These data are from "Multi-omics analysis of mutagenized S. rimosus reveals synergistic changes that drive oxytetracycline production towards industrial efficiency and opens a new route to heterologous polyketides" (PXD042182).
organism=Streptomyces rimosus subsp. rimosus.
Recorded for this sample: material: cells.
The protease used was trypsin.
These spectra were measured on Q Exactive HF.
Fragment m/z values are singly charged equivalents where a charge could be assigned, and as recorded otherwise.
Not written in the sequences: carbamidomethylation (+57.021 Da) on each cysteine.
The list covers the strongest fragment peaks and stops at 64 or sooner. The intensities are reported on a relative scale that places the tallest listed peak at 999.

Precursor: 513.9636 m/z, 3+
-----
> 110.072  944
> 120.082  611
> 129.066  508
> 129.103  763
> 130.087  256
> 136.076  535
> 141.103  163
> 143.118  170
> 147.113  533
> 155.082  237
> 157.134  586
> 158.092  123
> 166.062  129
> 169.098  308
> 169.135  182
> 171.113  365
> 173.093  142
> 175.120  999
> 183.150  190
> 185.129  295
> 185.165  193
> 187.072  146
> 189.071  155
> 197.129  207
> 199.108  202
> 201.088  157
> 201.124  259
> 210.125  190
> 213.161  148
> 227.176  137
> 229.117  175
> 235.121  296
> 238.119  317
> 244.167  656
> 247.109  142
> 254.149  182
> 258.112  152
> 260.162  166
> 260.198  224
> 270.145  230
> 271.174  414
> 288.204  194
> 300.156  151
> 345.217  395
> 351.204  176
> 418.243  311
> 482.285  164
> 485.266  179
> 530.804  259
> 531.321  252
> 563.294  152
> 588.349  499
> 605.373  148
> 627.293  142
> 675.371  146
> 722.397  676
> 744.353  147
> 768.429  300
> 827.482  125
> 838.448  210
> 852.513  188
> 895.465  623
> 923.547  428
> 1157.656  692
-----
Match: TPALPHASGLLHGLR
Estimated confidence: almost certain
Modified residues: none; Molecular formula: C69H114N22O18; Precursor mass error: +0.5 ppm; Intensity explained: 29%; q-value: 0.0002; Neutral mass: 1538.869 Da; Order not fixed by the main ion series: T1-P2, S8-L11, H12-G13
Matched peaks:
110.072	immonium H
158.092	y1-NH3
171.113	a2
175.120	y1
199.108	b2
270.145	b3
271.174	y2-NH3
288.204	y2
418.243	y8-NH3++
482.285	y4
530.804	y10++
563.294	internal PHASGL
852.513	y8
923.547	y9
1157.656	y11